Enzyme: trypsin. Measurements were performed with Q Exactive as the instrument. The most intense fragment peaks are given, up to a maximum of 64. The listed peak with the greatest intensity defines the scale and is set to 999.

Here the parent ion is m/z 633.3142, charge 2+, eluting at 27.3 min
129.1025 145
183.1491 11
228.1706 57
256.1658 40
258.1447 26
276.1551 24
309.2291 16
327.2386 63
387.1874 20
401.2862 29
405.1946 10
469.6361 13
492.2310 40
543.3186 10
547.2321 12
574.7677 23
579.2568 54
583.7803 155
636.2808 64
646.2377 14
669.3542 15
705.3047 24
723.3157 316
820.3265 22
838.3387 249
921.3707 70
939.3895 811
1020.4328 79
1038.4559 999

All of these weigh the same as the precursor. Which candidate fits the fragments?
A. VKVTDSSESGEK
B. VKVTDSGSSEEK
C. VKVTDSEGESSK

B. Per candidate, the matched b and y ions number 10 for A, 13 for B and 9 for C.

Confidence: firm, 99%
Matched peaks: 129.1025 y1-H2O; 228.1706 b2; 258.1447 y2-H2O; 276.1551 y2; 309.2291 b3-H2O; 327.2386 b3; 387.1874 y3-H2O; 405.1946 y3; 492.2310 y4; 543.3186 b5; 579.2568 y5; 583.7803 y11(2+); 636.2808 y6; 669.3542 b7-H2O; 705.3047 y7-H2O; 723.3157 y7; 820.3265 y8-H2O; 838.3387 y8; 921.3707 y9-H2O; 939.3895 y9; 1038.4559 y10